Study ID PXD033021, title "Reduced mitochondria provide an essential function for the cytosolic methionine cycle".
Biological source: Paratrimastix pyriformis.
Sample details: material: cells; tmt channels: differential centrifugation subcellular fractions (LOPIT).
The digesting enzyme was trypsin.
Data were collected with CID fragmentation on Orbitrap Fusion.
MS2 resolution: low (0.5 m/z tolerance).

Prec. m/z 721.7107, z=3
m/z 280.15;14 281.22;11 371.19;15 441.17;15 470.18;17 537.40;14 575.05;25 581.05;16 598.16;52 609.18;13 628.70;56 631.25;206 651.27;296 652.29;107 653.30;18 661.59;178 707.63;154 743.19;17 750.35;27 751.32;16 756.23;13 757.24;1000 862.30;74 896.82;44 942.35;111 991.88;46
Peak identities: [(651.27, "y5"), (750.35, "y6"), (707.63, "b10(2+)"), (757.24, "b11(2+)"), (862.30, "b13(2+)"), (942.35, "b14(2+)"), (991.88, "b15(2+)"), (652.29, "y5 M+1"), (751.32, "y6 M+1")]
Peptide: (+229.16)-IFHEEQFGPVVPIC(+57.02)VY
Certainty: 0.99
Monoisotopic mass: 2162.1073 Da | Precursor mass error: +1.4 ppm | Cleavages seen: 5 of 15